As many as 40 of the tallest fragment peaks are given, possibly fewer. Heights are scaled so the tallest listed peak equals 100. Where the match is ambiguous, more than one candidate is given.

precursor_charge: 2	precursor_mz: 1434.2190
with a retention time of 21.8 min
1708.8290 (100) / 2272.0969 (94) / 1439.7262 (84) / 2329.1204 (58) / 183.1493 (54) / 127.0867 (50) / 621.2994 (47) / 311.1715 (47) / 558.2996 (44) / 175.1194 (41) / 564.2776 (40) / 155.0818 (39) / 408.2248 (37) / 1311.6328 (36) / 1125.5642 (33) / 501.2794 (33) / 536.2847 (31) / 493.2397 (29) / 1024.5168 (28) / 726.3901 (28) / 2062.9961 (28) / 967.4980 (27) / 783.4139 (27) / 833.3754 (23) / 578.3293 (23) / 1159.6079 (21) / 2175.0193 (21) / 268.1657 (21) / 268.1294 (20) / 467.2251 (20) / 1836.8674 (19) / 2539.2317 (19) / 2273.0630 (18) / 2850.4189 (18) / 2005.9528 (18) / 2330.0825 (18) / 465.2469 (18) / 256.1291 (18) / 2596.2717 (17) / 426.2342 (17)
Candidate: GLTGPIGPP[Oxidation]GPAGAPGDKGETGPSGPAGPTGAR
How sure: 0.65
Explained peaks:
  127.0867 internal GP-28
  155.0818 internal GP
  175.1194 y1
  256.1291 internal TGP
  268.1294 internal GPP[Oxidation]
  268.1657 internal GPI
  311.1715 b4-18
  408.2248 b5-18
  426.2342 b5
  467.2251 internal P[Oxidation]GPAGA
  493.2397 internal PP[Oxidation]GPAG
  501.2794 y5
  558.2996 y6
  578.3293 b7-18
  726.3901 y8
  783.4139 y9
  967.4980 y11
  1024.5168 y12
  1125.5642 y13
  1159.6079 b14
  1311.6328 y15
  1439.7262 y16
  1708.8290 y19
  1836.8674 y21
  2175.0193 y25
  2272.0969 y26
  2329.1204 y27
  2539.2317 y29
  2596.2717 y30

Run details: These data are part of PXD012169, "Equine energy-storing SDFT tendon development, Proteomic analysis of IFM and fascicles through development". Sample from Equus caballus. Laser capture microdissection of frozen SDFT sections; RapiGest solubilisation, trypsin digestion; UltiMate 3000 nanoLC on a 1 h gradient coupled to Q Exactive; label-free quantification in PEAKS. Sample conditions: material: superficial digital flexor tendon fascicles; time: 0 days (not weight-bearing). Protease used: trypsin. The spectra were recorded on Q Exactive.